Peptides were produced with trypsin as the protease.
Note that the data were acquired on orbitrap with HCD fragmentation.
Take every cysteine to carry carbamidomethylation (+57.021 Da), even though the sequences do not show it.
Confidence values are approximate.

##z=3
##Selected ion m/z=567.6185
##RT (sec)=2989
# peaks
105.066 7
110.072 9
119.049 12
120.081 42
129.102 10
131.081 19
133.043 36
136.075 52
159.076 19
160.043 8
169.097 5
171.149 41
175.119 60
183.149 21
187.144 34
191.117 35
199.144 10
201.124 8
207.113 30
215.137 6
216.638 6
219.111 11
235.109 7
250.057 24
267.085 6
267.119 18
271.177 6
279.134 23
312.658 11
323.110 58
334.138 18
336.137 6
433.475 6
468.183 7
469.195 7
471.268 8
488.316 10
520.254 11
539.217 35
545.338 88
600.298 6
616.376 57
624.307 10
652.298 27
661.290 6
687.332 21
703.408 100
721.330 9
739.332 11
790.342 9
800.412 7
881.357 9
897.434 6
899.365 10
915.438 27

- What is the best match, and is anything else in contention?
  SNEHAISCVSAGSILR
Conf.: confident

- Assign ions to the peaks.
  immonium H = 110.072; immonium C(cam) = 133.043; y1 = 175.119; y2-NH3 = 271.177; b4 = 468.183; y4 = 488.316; b5 = 539.217; y5 = 545.338; y6 = 616.376; a6 = 624.307; b6 = 652.298; y7 = 703.408; b7-H2O = 721.330; b7 = 739.332; b8-H2O = 881.357; b8 = 899.365

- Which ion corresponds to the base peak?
  The signal at m/z 703.408 corresponds to y7, namely the last 7 residues (SAGSILR), charge 1+.

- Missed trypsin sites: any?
  No.

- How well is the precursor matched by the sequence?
  Since the calculated m/z is 567.6177, the error works out to +1.5 ppm.